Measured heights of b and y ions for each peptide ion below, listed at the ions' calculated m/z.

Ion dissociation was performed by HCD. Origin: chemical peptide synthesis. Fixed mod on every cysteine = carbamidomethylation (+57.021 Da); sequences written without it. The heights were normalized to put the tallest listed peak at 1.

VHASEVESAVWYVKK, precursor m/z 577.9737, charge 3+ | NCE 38
147.113[0.32] [y(1)+]
237.135[0.83] [b(2)+]
275.208[0.68] [y(2)+]
308.172[0.42] [b(3)+]
312.161[0.04] [b(6)++]
362.213[0.08] [y(5)++]
374.276[0.39] [y(3)+]
376.682[0.04] [b(7)++]
395.204[0.17] [b(4)+]
411.747[0.05] [y(6)++]
420.198[0.04] [b(8)++]
447.266[0.02] [y(7)++]
490.782[0.03] [y(8)++]
524.246[1.00] [b(5)+]
537.340[0.58] [y(4)+]
623.315[0.76] [b(6)+]
723.419[0.86] [y(5)+]
752.357[0.35] [b(7)+]
839.389[0.17] [b(8)+]
893.524[0.12] [y(7)+]
910.427[0.22] [b(9)+]
980.556[0.30] [y(8)+]
1009.495[0.07] [b(10)+]
1109.599[0.12] [y(9)+]
1208.667[0.03] [y(10)+]

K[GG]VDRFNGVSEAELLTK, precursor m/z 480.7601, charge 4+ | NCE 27
147.113[0.39] [y(1)+]
237.668[0.09] [y(4)++]
248.160[0.46] [y(2)+]
337.708[0.06] [y(6)++]
342.214[0.08] [b(2)+]
361.245[0.47] [y(3)+]
437.730[0.21] [b(6)++]
457.241[0.08] [b(3)+]
466.241[1.00] [b(7)++]
474.329[0.58] [y(4)+]
559.291[0.39] [b(9)++]
603.371[0.52] [y(5)+]
613.342[0.11] [b(4)+]
623.812[0.35] [b(10)++]
659.331[0.32] [b(11)++]
674.408[0.69] [y(6)+]
723.852[0.21] [b(12)++]
803.451[0.12] [y(7)+]
890.483[0.28] [y(8)+]

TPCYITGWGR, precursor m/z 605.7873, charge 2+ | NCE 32
175.119[0.12] [y(1)+]
199.108[0.20] [b(2)+]
232.140[0.11] [y(2)+]
359.138[0.13] [b(3)+]
418.220[0.08] [y(3)+]
475.241[0.38] [y(4)+]
506.737[0.10] [y(8)++]
522.202[0.16] [b(4)+]
555.263[0.95] [y(9)++]
576.289[1.00] [y(5)+]
635.286[0.06] [b(5)+]
689.373[0.83] [y(6)+]
852.436[0.85] [y(7)+]
1012.467[0.74] [y(8)+]
1109.520[0.07] [y(9)+]